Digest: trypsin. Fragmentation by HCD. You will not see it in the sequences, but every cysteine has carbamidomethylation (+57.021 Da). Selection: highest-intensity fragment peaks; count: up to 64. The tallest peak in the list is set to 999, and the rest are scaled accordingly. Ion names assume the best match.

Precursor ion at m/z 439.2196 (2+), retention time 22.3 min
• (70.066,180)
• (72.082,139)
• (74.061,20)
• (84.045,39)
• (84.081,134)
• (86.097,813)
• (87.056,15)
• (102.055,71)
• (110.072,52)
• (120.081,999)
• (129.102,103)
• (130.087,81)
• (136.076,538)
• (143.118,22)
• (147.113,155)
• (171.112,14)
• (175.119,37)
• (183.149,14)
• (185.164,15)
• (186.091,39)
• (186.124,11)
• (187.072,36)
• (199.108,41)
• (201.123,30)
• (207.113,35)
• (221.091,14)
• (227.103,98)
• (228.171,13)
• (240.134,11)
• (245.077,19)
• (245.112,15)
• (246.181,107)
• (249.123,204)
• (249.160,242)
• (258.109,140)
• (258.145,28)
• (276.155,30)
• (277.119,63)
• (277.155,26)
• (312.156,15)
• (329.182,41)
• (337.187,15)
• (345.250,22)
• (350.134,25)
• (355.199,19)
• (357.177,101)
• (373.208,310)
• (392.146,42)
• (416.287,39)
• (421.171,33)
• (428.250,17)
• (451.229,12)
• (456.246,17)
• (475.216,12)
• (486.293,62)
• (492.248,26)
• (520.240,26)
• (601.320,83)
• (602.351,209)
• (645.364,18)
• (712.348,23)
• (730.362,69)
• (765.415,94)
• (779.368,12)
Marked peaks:
ion	m/z
y1 +K	147.11
y2 +E	276.16
y3 +P	373.21
y4 +L	486.29
y5 +D	601.32
y6 +E	730.36
b2 +FE	277.12
b3 +D	392.15
y1-H2O	129.10
y1-NH3	130.09
y2-H2O	258.15
y3-H2O	355.20
y6-H2O	712.35
a2	249.12
internal PE-CO	199.11
internal PE	227.10
internal ED	245.08
immonium P	70.07
immonium E-H2O	84.05
immonium K-NH3	84.08
immonium L/I	86.10
immonium E	102.06
immonium F	120.08
Leading candidate: FEDLPEK, probability 99%
Molecular formula: C40H60N8O14 | Calculated monoisotopic mass: 876.4229 Da | Bonds covered: 6 of 6 | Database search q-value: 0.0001 | Measured neutral mass: 876.425 Da | Order not shown by the fragments: none
Likely interfering peptide: LYGEAVVK [z=2] - y2 246.18, b2 277.16, y3 345.25, y4 416.29, y6 602.35, y7 765.42